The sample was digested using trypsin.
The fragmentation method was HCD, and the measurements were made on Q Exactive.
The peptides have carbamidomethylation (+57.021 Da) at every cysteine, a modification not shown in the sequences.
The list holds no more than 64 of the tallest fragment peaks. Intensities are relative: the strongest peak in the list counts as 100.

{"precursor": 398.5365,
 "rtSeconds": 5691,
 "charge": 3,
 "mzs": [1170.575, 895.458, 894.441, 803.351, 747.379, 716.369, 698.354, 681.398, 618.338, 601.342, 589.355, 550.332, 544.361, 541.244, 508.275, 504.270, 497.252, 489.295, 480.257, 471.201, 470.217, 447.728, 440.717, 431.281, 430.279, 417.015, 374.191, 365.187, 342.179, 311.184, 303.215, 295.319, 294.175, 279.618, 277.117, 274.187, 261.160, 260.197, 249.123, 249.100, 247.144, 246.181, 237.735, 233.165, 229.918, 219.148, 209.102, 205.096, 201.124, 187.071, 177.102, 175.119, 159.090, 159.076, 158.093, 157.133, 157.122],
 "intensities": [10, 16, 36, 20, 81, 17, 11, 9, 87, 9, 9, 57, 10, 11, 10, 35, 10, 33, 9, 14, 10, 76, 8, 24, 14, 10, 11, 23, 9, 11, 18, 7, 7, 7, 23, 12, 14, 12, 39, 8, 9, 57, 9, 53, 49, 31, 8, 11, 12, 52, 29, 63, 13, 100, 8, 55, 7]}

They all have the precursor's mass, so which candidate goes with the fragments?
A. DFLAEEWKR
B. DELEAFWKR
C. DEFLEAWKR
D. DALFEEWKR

DALFEEWKR, option D. A count of matched b and y ions gives 6 for A, 3 for B, 3 for C and 10 for D.

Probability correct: 0.99
Explained peaks: 175.119 [y1], 303.215 [y2], 489.295 [y3], 618.338 [y4], 747.379 [y5], 374.191 [y5²⁺], 894.441 [y6], 447.728 [y6²⁺], 504.270 [y7²⁺], 187.071 [b2], 158.093 [y1-NH3], 365.187 [y5-H2O²⁺], 159.076 [a2], 233.165 [int. LF-CO], 249.123 [int. FE-CO], 261.160 [int. LF], 277.117 [int. FE], 159.090 [immonium W]